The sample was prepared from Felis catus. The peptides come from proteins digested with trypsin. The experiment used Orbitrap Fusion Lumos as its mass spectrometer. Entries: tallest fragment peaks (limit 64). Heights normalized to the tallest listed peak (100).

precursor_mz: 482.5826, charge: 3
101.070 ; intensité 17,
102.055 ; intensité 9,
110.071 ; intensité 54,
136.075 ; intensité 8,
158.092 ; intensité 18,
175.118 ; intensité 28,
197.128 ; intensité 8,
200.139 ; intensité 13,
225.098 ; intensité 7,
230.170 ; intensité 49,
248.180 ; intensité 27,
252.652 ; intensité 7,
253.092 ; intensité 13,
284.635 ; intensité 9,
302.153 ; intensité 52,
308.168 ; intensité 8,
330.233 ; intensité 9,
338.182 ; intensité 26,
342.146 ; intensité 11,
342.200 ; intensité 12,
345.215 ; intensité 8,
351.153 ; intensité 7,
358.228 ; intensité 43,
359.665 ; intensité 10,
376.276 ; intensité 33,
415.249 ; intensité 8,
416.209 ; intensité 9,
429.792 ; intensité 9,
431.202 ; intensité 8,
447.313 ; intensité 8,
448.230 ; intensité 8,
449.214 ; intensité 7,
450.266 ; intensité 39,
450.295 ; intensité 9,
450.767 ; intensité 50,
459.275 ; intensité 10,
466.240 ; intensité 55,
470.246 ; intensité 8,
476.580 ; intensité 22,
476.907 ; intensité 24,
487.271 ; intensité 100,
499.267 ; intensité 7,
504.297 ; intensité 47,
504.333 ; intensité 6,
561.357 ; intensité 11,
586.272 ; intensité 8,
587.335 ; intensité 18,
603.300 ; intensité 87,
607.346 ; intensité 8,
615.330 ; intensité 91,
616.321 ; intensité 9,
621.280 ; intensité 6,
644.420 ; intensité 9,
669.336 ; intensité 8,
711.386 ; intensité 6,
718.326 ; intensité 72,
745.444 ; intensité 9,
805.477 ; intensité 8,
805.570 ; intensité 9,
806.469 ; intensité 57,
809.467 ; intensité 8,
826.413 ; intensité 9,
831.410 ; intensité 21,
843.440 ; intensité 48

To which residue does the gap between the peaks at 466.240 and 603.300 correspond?
A difference of 137.060 is observed; it matches histidine (H), residue mass 137.059.

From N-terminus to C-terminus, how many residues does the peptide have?
Its length is 9 residues.

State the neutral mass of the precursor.
1444.726 Da, found by subtracting 1.00728 from the m/z and multiplying the difference by 3.

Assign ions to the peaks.
Imm-Q 101.070 | Imm-E 102.055 | Imm-H 110.071 | Imm-Y 136.075 | y1-NH3 158.092 | y1 175.118 | int(DH-CO) 225.098 | cleaved tag 230.170 | int(DH) 253.092 | y4^2 302.153 | a1 330.233 | y2 338.182 | y5-NH3^2 351.153 | b1 358.228 | y5^2 359.665 | y6^2 416.209 | y3-H2O 448.230 | y3-NH3 449.214 | a2 459.275 | y3 466.240 | b2-NH3 470.246 | precursor-H2O^3 476.580 | precursor-NH3^3 476.907 | b2 487.271 | y4-NH3 586.272 | a3 587.335 | y4 603.300 | b3 615.330 | b4-NH3 711.386 | y5 718.326 | b5-NH3 826.413 | y6 831.410 | b5 843.440

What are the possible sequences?
#1 (+229.16)-QEQIDHQYR - almost certain, 99%

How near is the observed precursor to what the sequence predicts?
The calculated value is m/z 482.5827, and the resulting error is -0.1 ppm.

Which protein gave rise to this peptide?
Spectrin alpha, non-erythrocytic 1 (SPTAN1, A0ABI8AFU3), residues 1046 to 1054.

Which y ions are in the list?
y1, y2, y3, y4, y5 and y6.

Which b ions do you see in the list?
b1, b2, b3 and b5.